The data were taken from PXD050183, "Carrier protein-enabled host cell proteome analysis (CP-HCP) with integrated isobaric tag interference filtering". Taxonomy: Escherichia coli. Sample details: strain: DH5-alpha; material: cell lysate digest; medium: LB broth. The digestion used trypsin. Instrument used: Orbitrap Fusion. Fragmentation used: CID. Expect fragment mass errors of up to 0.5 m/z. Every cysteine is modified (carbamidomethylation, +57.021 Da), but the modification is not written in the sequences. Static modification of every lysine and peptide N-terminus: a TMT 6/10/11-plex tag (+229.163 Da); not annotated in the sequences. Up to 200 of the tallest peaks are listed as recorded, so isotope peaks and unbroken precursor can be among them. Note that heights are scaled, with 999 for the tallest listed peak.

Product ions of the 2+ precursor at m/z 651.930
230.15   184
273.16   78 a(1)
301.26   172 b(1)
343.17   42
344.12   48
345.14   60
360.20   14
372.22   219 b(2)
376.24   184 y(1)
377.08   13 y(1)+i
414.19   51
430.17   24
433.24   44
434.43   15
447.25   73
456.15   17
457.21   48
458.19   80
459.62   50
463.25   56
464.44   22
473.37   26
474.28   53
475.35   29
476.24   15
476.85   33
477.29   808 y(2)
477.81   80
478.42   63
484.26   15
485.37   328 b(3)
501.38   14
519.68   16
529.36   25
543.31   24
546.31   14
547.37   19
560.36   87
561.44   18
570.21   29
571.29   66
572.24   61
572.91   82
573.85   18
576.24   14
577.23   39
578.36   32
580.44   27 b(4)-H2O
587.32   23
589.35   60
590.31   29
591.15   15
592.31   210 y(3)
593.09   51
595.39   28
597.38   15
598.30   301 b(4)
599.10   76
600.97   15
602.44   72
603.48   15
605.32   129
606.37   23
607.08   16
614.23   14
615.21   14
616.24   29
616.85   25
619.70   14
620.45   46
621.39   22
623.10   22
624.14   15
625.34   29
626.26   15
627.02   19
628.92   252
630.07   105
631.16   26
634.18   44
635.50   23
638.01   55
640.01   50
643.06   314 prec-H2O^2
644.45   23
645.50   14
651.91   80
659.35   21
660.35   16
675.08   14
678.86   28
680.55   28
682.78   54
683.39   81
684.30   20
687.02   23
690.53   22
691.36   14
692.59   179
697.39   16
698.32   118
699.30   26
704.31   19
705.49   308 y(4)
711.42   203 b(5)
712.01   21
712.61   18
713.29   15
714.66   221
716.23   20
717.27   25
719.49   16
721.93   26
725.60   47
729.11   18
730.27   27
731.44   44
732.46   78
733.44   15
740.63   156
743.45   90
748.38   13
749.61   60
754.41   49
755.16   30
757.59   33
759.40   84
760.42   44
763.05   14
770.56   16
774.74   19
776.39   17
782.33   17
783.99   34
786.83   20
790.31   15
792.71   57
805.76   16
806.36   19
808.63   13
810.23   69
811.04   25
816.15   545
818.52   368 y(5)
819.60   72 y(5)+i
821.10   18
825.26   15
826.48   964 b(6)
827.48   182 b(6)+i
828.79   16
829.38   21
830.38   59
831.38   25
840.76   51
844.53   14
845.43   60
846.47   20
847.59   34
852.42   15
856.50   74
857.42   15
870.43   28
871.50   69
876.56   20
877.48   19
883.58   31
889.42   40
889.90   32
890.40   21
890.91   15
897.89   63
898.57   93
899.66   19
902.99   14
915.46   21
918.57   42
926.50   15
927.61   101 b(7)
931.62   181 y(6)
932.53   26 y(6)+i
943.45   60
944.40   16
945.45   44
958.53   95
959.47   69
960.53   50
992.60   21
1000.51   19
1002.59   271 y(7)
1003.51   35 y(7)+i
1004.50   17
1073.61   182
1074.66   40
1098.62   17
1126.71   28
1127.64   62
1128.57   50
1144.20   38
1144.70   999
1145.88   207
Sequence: AAILLDTK (99%)
Modifications: only the fixed ones
Chemical formula: C54[13C]8H109N11[15N]2O16
Calculated monoisotopic mass: 1301.8324 Da
Bond coverage: 7 of 7
Species: Escherichia coli
Specificity: one end was not made by the enzyme